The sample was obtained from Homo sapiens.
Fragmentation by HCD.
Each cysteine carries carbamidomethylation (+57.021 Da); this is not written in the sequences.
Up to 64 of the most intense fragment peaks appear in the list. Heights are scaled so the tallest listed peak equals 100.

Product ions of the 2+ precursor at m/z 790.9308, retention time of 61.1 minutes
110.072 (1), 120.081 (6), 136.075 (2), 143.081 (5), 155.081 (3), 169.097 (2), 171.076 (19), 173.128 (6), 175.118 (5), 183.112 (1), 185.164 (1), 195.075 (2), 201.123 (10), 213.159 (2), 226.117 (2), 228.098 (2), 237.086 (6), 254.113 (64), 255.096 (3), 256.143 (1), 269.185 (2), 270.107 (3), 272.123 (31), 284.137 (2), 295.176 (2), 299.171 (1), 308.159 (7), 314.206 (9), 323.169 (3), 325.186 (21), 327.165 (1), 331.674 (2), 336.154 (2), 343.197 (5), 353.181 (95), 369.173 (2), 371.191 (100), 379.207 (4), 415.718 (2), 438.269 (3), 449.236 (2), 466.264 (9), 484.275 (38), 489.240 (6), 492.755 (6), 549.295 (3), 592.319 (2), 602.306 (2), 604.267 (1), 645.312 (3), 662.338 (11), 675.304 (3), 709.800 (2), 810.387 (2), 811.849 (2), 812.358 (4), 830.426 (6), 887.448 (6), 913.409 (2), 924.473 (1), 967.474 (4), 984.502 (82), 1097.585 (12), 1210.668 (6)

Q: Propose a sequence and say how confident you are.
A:
- (+42.01)-QTVILPGPAPWGFR (very high, 99%)

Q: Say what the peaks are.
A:
- 371.191: b3
- 353.181: b3-H2O
- 984.502: y9
- 254.113: b2-H2O
- 484.275: b4
- 272.123: b2
- 171.076: b1
- 1097.585: y10
- 662.338: y5
- 201.123: TV internal
- 466.264: b4-H2O
- 314.206: TVI internal
- 120.081: immonium F
- 887.448: y8
- 830.426: y7
- 492.755: y9++
- 173.128: TV-CO internal
- 1210.668: y11
- 343.197: a3
- 175.118: y1
- 143.081: a1
- 967.474: y9-NH3
- 379.207: y3
- 323.169: PGPA internal
- 255.096: b2-NH3
- 645.312: y5-NH3
- 155.081: PG internal
- 549.295: y10++
- 415.718: y7++
- 213.159: VI internal
- 284.137: PW internal
- 169.097: PA internal
- 226.117: GPA internal
- 185.164: VI-CO internal
- 183.112: TV-H2O internal
- 256.143: PW-CO internal

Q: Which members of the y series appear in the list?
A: y1, y3, y5, y7, y8, y9, y10 and y11.